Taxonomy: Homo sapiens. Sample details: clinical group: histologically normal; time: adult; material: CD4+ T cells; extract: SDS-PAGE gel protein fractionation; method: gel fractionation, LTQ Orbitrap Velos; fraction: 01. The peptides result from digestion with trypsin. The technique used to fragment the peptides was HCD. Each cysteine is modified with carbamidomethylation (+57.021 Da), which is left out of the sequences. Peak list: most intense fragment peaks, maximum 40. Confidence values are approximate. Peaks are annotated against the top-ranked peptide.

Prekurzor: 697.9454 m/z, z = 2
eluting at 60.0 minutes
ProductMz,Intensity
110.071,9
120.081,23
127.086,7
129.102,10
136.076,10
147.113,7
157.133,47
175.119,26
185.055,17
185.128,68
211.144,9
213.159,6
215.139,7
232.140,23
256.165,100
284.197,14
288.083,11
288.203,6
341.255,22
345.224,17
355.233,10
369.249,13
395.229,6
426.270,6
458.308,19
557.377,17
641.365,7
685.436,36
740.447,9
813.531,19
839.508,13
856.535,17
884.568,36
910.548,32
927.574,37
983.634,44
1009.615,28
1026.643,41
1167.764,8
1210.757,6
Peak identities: 175.119 (y1 +R) | 232.140 (y2 +G) | 345.224 (y3 +L) | 458.308 (y4 +L) | 557.377 (y5 +V) | 685.436 (y6 +Q) | 856.535 (y7 +K[+43.0058]) | 927.574 (y8 +A) | 1026.643 (y9 +V) | 1210.757 (y11 +AI) | 185.128 (b2 +LA) | 256.165 (b3 +A) | 369.249 (b4 +I) | 839.508 (y7-NH3) | 910.548 (y8-NH3) | 1009.615 (y9-NH3) | 157.133 (a2) | 341.255 (a4) | 213.159 (internal IV) | 284.197 (internal AIV) | 355.233 (internal AAIV)
Proposed sequence: LAAIVAK[+43.0058]QVLLGR - very high
Modified residues: carbamylation on K7
Chemical formula: C63H115N19O16
Error: -0.5 ppm
Explained intensity: 70%
Source protein: Large ribosomal subunit protein uL13 (RPL13A, P40429)
Protein positions: 19-31
Observed mass: 1393.876 Da